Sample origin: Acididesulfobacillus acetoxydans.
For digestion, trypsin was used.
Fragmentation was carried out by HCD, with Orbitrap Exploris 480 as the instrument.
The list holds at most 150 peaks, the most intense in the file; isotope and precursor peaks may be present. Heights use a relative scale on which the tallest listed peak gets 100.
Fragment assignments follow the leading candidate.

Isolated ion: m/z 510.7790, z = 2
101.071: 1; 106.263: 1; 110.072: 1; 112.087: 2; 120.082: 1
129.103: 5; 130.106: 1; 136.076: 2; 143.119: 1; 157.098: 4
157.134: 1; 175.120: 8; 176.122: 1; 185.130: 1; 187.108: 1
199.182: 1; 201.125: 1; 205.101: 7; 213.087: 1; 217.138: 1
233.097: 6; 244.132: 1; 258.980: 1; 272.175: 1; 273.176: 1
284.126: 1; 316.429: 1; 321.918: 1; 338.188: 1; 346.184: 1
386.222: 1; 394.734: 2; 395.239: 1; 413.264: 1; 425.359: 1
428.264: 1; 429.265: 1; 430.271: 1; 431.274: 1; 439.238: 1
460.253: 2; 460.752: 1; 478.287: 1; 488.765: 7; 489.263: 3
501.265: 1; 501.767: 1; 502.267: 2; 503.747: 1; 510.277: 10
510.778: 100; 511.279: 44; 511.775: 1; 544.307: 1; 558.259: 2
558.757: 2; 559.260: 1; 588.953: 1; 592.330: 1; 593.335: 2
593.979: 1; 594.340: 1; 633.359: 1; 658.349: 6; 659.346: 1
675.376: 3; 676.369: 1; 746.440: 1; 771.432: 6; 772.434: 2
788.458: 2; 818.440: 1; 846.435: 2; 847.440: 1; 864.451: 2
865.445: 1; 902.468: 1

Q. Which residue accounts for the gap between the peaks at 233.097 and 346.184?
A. A difference of 113.087 is observed; it matches leucine or isoleucine (L/I), residue mass 113.084.

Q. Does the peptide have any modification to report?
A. Nope.

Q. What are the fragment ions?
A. 175.120 y1, 675.376 y5, 338.188 y5 2+, 788.458 y6, 394.734 y6 2+, 460.253 y7 2+, 233.097 b2, 346.184 b3, 846.435 b7, 413.264 y3-NH3, 544.307 y4-NH3, 658.349 y5-NH3, 771.432 y6-NH3, 386.222 y6-NH3 2+, 902.468 y7-NH3, 205.101 a2, 818.440 a7, 501.767 p-H2O 2+, 502.267 p-NH3 2+, 510.778 p 2+, 501.265 int(NMVR), 112.087 R-NH3 immonium, 176.122 y1 13C, 395.239 y6 2+ 13C, 460.752 y7 2+ 13C, 511.279 p 2+ 13C, 659.346 y5-NH3 13C, 772.434 y6-NH3 13C, 847.440 b7 13C

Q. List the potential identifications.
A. TMINMVRR
Match probability: 85%